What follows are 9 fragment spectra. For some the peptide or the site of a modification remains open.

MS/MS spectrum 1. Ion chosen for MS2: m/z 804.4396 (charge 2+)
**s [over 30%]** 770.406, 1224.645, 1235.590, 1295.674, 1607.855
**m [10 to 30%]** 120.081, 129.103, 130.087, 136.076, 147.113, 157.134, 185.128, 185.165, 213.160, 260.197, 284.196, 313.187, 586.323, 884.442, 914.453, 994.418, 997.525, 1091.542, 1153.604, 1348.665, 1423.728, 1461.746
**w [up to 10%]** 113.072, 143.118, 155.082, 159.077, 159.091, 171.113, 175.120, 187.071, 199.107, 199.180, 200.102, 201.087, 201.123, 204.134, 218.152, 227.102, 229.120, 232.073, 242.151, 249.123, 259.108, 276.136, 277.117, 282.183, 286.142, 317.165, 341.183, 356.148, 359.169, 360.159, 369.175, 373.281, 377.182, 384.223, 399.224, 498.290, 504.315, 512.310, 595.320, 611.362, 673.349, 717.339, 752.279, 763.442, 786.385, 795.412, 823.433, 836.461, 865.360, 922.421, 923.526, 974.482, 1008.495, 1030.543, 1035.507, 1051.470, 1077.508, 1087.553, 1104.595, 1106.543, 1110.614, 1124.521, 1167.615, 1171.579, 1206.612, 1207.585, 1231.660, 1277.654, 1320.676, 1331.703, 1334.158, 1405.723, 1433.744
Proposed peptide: AIQAATESQIAELLK with a sodium ion in place of a proton (+21.982 Da); the site is not settled, 0.90
Peaks accounted for: 147.113 = y1+, 260.197 = y2+, 373.281 = y3+, 1153.604 = y10+, 1224.645 = y11+, 1295.674 = y12+, 1423.728 = y13+, 185.128 = b2+, 313.187 = b3+, 384.223 = b4+, 922.421 = b9+, 1035.507 = b10+, 1106.543 = b11+, 1235.590 = b12+, 1348.665 = b13+, 1461.746 = b14+, 129.103 = y1-H2O+, 130.087 = y1-NH3+, 1277.654 = y12-H2O+, 1405.723 = y13-H2O+, 157.134 = a2+, 1207.585 = a12+, 1320.676 = a13+, 1607.855 = precursor+

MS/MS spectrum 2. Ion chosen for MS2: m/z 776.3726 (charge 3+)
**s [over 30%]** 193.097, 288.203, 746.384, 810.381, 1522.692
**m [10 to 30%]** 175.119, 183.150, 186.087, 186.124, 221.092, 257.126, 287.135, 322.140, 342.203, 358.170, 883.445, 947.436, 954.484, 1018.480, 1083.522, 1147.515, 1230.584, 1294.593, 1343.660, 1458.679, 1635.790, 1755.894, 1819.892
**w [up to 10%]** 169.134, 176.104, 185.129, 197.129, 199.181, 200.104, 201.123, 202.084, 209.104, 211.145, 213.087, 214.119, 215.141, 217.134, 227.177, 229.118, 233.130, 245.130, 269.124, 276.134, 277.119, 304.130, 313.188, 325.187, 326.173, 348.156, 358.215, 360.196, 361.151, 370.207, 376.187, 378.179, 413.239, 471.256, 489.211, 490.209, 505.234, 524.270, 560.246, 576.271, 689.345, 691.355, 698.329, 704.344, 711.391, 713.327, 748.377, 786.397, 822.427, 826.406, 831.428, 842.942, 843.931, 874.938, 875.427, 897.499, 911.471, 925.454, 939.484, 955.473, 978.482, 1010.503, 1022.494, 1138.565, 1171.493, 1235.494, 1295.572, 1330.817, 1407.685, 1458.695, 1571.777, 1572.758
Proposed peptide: GYTGQALIDLFEAHPYM[+15.9949]DLR via the M+1 peak, 0.90
Peaks accounted for: 175.119 = y1+, 288.203 = y2+, 713.327 = y5+, 810.381 = y6+, 947.436 = y7+, 1018.480 = y8+, 1147.515 = y9+, 1294.593 = y10+, 1407.685 = y11+, 704.344 = y11++, 1522.692 = y12+, 1635.790 = y13+, 874.938 = y14++, 1819.892 = y15+, 221.092 = b2+, 322.140 = b3+, 348.156 = y5-H2O++, 746.384 = y6-CH4SO+, 883.445 = y7-CH4SO+, 954.484 = y8-CH4SO+, 1083.522 = y9-CH4SO+, 1230.584 = y10-CH4SO+, 1458.695 = y12-CH4SO+, 1571.777 = y13-CH4SO+, 842.942 = y14-CH4SO++, 304.130 = b3-H2O+, 361.151 = b4-H2O+, 489.211 = b5-H2O+, 560.246 = b6-H2O+, 193.097 = a2+, 185.129 = int(AL), 186.087 = int(GQ), 199.181 = int(LI-CO), 200.104 = int(QA), 201.123 = int(ID-CO), 209.104 = int(AH), 227.177 = int(LI), 229.118 = int(ID), 257.126 = int(GQA), 269.124 = int(TGQ-H2O), 277.119 = int(FE), 287.135 = int(TGQ), 313.188 = int(QAL), 342.203 = int(LID), 358.170 = int(TGQA), 370.207 = int(GQAL), 376.187 = int(DLF), 413.239 = int(ALID)

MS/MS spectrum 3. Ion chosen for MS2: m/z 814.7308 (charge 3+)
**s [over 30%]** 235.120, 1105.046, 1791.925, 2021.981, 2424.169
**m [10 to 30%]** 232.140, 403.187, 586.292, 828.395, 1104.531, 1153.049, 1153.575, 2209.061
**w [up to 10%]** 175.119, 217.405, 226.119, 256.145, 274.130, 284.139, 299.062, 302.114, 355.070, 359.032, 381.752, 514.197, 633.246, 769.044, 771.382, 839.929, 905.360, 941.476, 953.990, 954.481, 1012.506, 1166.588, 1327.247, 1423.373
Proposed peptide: none found

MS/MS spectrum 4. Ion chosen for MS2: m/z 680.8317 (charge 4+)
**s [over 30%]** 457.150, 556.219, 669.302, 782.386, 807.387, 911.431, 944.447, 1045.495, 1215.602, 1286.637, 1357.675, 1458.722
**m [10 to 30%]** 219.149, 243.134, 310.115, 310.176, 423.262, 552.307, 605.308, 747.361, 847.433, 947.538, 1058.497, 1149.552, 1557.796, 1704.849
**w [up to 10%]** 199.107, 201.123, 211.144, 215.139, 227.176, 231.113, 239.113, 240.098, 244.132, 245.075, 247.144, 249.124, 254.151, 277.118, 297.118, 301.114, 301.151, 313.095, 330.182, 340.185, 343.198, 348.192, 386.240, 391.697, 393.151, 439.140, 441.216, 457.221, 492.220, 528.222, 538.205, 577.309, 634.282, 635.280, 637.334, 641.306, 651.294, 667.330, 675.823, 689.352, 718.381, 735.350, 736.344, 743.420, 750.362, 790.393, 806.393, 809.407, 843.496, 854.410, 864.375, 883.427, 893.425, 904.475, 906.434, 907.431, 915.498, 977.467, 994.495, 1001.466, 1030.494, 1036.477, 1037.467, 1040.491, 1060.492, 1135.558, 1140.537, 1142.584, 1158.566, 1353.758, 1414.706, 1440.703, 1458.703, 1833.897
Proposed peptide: unknown

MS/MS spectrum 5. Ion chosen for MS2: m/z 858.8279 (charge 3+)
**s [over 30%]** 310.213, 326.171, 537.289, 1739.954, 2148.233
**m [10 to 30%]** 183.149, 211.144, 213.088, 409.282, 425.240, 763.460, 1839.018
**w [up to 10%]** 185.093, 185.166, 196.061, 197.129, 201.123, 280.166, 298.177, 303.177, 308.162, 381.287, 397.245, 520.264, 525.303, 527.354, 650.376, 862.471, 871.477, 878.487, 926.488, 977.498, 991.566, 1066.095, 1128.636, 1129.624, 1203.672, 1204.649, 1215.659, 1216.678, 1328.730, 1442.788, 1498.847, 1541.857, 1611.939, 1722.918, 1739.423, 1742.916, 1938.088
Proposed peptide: DPIVPLVVPTVNLSHLDLIPHQR via the M+2 peak, 0.99
Peaks accounted for: 303.177 = y2+, 537.289 = y4+, 650.376 = y5+, 763.460 = y6+, 878.487 = y7+, 991.566 = y8+, 1128.636 = y9+, 1215.659 = y10+, 1328.730 = y11+, 1442.788 = y12+, 1541.857 = y13+, 1739.954 = y15+, 1839.018 = y16+, 1938.088 = y17+, 2148.233 = y19+, 213.088 = b2+, 326.171 = b3+, 425.240 = b4+, 520.264 = y4-NH3+, 1722.918 = y15-NH3+, 1066.095 = y19-NH3++, 308.162 = b3-H2O+, 185.093 = a2+, 298.177 = a3+, 397.245 = a4+, 183.149 = int(PI-CO), 197.129 = int(VP), 201.123 = int(TV), 211.144 = int(PI), 310.213 = int(PIV), 409.282 = int(VPLV), 525.303 = int(PTVNL)

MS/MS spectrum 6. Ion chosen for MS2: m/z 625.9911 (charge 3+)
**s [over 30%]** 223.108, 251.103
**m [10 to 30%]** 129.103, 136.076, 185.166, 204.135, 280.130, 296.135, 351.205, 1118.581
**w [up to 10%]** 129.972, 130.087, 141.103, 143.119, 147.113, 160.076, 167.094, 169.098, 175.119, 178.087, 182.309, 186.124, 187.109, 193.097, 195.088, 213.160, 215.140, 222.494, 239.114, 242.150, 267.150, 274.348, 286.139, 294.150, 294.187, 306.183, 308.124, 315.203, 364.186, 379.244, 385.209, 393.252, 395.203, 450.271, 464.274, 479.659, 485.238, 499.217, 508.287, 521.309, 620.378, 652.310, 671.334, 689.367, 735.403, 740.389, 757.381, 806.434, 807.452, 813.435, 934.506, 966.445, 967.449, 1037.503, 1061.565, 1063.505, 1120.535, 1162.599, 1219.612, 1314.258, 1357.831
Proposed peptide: no reliable match

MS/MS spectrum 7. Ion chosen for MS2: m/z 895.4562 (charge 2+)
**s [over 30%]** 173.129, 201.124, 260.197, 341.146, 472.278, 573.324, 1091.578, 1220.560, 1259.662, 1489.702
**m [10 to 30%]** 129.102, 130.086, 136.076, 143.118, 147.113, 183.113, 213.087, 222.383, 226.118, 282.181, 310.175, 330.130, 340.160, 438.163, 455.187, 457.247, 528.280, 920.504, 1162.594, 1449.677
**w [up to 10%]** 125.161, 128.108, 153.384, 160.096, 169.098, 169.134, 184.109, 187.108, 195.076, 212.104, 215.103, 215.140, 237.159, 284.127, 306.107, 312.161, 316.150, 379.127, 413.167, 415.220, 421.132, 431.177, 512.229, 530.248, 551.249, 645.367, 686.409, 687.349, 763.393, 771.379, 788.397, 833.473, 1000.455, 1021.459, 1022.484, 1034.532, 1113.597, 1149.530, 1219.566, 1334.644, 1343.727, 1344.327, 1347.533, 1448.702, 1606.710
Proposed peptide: VTVDDPAGNSFITPDLK via the M+1 peak, 0.99
Peaks accounted for: 147.113 = y1+, 260.197 = y2+, 472.278 = y4+, 573.324 = y5+, 686.409 = y6+, 833.473 = y7+, 920.504 = y8+, 1091.578 = y10+, 1259.662 = y12+, 1489.702 = y14+, 201.124 = b2+, 415.220 = b4+, 530.248 = b5+, 129.102 = y1-H2O+, 130.086 = y1-NH3+, 183.113 = b2-H2O+, 282.181 = b3-H2O+, 512.229 = b5-H2O+, 173.129 = a2+, 169.098 = int(PA), 187.108 = int(VD-CO), 213.087 = int(DP), 215.103 = int(VD), 215.140 = int(IT), 226.118 = int(PAG), 316.150 = int(TVD), 330.130 = int(VDD), 340.160 = int(PAGN), 341.146 = int(DPAG), 431.177 = int(TVDD)

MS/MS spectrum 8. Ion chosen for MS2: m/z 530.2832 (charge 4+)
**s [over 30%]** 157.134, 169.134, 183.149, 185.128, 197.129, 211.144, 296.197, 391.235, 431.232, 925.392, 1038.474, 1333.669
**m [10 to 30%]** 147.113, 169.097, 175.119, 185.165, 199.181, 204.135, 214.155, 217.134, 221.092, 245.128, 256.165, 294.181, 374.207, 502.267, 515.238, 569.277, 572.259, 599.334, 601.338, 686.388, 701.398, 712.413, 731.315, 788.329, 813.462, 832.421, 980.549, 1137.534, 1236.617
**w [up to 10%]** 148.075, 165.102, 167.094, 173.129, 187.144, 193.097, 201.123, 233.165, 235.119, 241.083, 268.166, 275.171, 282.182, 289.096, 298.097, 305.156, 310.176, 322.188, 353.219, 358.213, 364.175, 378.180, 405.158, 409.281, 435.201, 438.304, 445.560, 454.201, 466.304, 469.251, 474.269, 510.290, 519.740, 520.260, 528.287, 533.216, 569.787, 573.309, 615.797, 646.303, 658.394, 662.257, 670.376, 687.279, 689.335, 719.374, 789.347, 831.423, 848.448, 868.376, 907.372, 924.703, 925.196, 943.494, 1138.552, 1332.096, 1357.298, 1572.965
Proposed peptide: AIAPIYGVPVVLHTDH[+57.0215]C[+57.0215]AK, 0.50; AIAPIYGVPVVLH[+57.0215]TDHC[+57.0215]AK, 0.05; AIAPIYGVPVVLHTDHC[+57.0215]AK[+57.0215], 0.05; AIAPIYGVPVVLHTD[+57.0215]HC[+57.0215]AK, 0.05
The site of the modification is ambiguous.
Peaks accounted for, taking the likeliest candidate: 147.113 = y1+, 378.180 = y3+, 572.259 = y4+, 687.279 = y5+, 788.329 = y6+, 925.392 = y7+, 1038.474 = y8+, 519.740 = y8++, 1137.534 = y9+, 569.277 = y9++, 1236.617 = y10+, 1333.669 = y11+, 185.128 = b2+, 256.165 = b3+, 353.219 = b4+, 466.304 = b5+, 686.388 = b7+, 201.123 = y2-NH3+, 907.372 = y7-H2O+, 454.201 = y7-H2O++, 157.134 = a2+, 438.304 = a5+, 658.394 = a7+, 282.182 = int(IAP), 296.197 = int(VPV), 374.207 = int(PIY), 409.281 = int(PVVL), 431.232 = int(PIYG)

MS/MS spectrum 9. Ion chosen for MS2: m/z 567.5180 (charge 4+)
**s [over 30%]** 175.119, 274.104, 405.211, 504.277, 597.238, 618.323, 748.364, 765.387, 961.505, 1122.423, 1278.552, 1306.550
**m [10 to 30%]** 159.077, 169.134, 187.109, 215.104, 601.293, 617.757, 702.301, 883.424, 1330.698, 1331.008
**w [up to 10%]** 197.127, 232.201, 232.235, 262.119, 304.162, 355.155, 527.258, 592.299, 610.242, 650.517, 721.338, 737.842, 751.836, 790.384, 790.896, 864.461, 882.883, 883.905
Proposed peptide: TGDVEDAPALDALPVFNVTER with a calcium ion in place of two protons (+37.947 Da) (unlocalised), 0.90
Peaks accounted for: 175.119 = y1+, 304.162 = y2+, 405.211 = y3+, 504.277 = y4+, 618.323 = y5+, 765.387 = y6+, 864.461 = y7+, 961.505 = y8+, 790.384 = y14++, 883.424 = y16++, 159.077 = b2+, 274.104 = b3+, 1122.423 = b11+, 1306.550 = b13+, 601.293 = y5-NH3+, 748.364 = y6-NH3+, 355.155 = b4-H2O+, 1278.552 = a13+, 169.134 = int(PV-CO), 187.109 = int(DV-CO), 197.127 = int(PV), 215.104 = int(DV), 262.119 = int(FN)

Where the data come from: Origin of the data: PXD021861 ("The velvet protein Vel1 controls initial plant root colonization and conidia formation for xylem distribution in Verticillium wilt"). Organism of origin: Verticillium dahliae JR2. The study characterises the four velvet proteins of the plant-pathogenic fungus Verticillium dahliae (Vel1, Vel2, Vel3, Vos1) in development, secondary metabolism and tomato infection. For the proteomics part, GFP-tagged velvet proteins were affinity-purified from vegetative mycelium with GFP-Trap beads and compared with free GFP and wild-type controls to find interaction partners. Digestion: trypsin. Instrument = Q Exactive HF. Processing: isotope clusters collapsed and converted to charge 1; other peaks left as measured.